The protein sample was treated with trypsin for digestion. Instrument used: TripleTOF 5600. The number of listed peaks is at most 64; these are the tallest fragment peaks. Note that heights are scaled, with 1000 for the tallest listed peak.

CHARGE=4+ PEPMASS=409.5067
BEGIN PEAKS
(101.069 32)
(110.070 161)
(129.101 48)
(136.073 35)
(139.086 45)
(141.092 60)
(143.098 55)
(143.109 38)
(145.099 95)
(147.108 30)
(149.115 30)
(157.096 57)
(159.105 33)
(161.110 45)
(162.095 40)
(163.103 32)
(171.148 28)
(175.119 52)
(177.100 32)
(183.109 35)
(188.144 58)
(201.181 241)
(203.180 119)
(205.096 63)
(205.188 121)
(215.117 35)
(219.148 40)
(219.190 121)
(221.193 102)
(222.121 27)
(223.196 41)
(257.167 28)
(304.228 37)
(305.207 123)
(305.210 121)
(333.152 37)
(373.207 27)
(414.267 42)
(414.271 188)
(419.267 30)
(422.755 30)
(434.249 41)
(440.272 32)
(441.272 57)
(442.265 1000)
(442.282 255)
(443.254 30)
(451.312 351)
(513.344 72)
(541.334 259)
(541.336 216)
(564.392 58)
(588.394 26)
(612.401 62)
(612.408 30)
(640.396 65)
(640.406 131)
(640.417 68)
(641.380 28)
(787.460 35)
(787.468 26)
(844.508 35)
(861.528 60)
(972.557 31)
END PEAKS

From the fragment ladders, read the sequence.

Precursor m/z 409.5067 at 4+ works out to 1633.998 Da neutral mass.

Here is the b series, read from the N-terminus and starting from a proton (1.007):
b1 442.265: +441.258 = H with the terminal +304.21
b2 541.336: +99.071 = V
b3 640.406: +99.070 = V
b4 787.468: +147.062 = F
b5 844.508: +57.040 = G
b6 972.557: +128.049 = Q
Final b -> MH+ less water: 644.44 = residues left unassigned

Reading, N- to C-terminus: [iTRAQ8plex]-HVVFGQ[gap 644.44] (unresolved stretches are given as masses).

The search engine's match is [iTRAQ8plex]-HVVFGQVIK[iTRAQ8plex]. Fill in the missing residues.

VIK[iTRAQ8plex] accounts for the 644.44 gap (calc. 644.453).
Total: 1634.013 Da calculated, 1633.998 Da from the precursor.

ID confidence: 99%
Identified fragments: 451.312 (y1); 564.392 (y2); 442.265 (b1); 541.336 (b2); 640.406 (b3); 787.468 (b4); 844.508 (b5); 422.755 (b5++); 972.557 (b6); 414.271 (a1); 513.344 (a2); 612.408 (a3); 177.100 (int(FG-CO)); 205.096 (int(FG)); 333.152 (int(FGQ)); 101.069 (imm(Q)); 110.070 (imm(H)); 305.210 (intact tag)